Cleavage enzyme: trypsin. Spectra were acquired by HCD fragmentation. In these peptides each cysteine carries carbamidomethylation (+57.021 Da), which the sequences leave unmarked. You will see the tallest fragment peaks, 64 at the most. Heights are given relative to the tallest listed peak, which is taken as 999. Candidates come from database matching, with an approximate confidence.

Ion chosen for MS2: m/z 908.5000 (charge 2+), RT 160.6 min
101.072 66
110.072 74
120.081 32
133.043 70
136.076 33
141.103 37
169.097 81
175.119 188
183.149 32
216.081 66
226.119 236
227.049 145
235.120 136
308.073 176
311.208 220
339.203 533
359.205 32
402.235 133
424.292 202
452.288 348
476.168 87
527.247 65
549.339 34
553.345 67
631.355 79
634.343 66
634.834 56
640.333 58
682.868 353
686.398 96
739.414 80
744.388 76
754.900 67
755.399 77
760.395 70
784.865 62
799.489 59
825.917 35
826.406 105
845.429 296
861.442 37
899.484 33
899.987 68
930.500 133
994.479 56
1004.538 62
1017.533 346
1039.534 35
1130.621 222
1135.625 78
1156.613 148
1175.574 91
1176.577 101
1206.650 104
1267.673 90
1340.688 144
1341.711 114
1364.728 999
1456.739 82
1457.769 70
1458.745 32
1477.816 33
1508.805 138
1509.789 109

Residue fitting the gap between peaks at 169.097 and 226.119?
The interval measures 57.022 and matches glycine (G), residue mass 57.021.

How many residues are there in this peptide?
19 amino acid residues.

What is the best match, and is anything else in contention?
- PAGLLPHLSGLEAGAVSAR (prob. 0.90)

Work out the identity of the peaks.
y1 = 175.119; y7 = 631.355; y8 = 760.395; y10 = 930.500; y11 = 1017.533; y12 = 1130.621; y13 = 1267.673; y13²⁺ = 634.343; y14 = 1364.728; y14²⁺ = 682.868; y15 = 1477.816; y15²⁺ = 739.414; b2 = 169.097; b3 = 226.119; b4 = 339.203; b5 = 452.288; b6 = 549.339; b7 = 686.398; b8 = 799.489; a2 = 141.103; a4 = 311.208; a5 = 424.292; p-NH3²⁺ = 899.987; internal PH = 235.120; immonium H = 110.072

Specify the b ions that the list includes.
b2, b3, b4, b5, b6, b7 and b8.

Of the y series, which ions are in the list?
y1, y7, y8, y10, y11, y12, y13, y14 and y15.

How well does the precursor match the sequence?
Error -8.2 ppm vs. calculated m/z 908.5074.